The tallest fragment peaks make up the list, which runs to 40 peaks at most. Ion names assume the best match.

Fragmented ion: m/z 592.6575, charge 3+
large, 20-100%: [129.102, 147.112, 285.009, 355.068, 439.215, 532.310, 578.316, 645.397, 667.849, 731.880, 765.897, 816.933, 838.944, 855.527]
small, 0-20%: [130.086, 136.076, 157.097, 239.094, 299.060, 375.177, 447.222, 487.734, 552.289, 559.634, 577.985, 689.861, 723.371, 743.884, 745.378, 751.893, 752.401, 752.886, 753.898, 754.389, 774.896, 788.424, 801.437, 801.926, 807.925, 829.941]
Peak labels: a(2) at 129.10, y(1)-NH3 at 130.09, y(1) at 147.11, b(2) at 157.10, y(5) at 532.31, y(16)+++ at 559.63, y(6) at 645.40, y(13)++ at 689.86, y(14)-NH3++ at 745.38, y(14)++ at 753.90, y(15)-H2O++ at 801.44, y(15)-NH3++ at 801.93, y(16)-H2O++ at 829.94, y(16)++ at 838.94, y(8) at 855.53
Potential peptides: {"VGLQIAEATPLIGTQVK plus a calcium ion in place of two protons (+37.947 Da), site not determined": "high, 90%"}
Measured neutral mass: 1774.951 Da

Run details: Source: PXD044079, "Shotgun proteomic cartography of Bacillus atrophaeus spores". Species sampled: Bacillus atrophaeus ATCC 9372. Recorded for this sample: strain: ATCC 9372; material: spores; extract: SDS-PAGE single band, trypsin digest. Proteolytic enzyme: trypsin. The data come from Q Exactive HF.